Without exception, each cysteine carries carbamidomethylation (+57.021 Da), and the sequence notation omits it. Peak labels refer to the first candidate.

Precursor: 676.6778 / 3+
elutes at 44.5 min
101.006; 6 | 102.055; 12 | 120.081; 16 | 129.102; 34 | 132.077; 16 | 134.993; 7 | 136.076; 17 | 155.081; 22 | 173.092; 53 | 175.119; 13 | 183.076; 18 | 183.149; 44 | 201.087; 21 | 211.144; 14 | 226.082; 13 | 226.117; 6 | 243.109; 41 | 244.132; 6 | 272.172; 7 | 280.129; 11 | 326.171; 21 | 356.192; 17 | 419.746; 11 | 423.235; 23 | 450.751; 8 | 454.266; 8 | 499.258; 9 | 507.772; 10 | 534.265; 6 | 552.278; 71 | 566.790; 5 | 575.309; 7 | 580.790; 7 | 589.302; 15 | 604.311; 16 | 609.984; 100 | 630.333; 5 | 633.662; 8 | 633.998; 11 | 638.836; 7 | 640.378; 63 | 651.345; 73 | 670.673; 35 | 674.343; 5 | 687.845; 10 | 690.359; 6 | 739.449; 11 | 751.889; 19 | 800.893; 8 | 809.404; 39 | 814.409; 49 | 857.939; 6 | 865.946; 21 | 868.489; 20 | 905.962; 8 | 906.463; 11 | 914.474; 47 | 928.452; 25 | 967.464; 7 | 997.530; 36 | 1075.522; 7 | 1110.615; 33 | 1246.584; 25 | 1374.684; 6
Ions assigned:
ion	m/z
y1 +R	175.119
y3 +FT	423.235
y4 +E	552.278
y5 +V	651.345
y6 +Y	814.409
y7 +N	928.452
y8 +F	1075.522
y10 +GN	1246.584
y11 +K	1374.684
y11 2+	687.845
y12 2+ +K	751.889
y13 2+ +D	809.404
y14 2+ +I	865.946
y15 2+ +P	914.474
y15 3+	609.984
y16 3+ +A	633.662
b2 +EA	201.087
y4-H2O	534.265
y13-NH3 2+	800.893
y15-NH3 2+	905.962
b2-H2O	183.076
b3-H2O	280.129
a1	102.055
a2	173.092
precursor-H2O 3+	670.673
int(PI-CO)	183.149
int(PI)	211.144
int(PID)	326.171
int(PIDK)	454.266
F immonium	120.081
Y immonium	136.076
y16 3+ isotope	633.998
y15-NH3 2+ isotope	906.463
Potential peptides:
* EAPIDKKGNFNYVEFTR	99%
Modifications: none
Error: +0.2 ppm
Share of listed intensity explained: 65%
Protein match: Myosin regulatory light polypeptide 9 (MYL9, P24844)
Position in protein: 145-161
Organism: Homo sapiens
Neutral mass: 2027.012 Da
Residues the ladder does not order: G8-N9, F15-T16

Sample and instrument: Sample source (organism): Homo sapiens. Tissue homogenised in OFFGel buffer (urea, thiourea, DTT); 2 mg protein OFFGel fractionated (pH 3-10, 12 fractions); acetone precipitation, reduction, alkylation, trypsin digestion, stage-tip cleanup; 120 min acetonitrile gradient on Q Exactive, DDA. Recorded for this sample: run type: fraction series; material: ureter tissue; clinical group: healthy; extract: whole tissue protein extract, OFFGel isoelectric focusing prefractionation, tryptic digest; method: Q Exactive, 120 min reversed-phase gradient, DDA; fraction: OFFGel fraction 2. Proteolytic enzyme: trypsin. Which fragmentation method? HCD.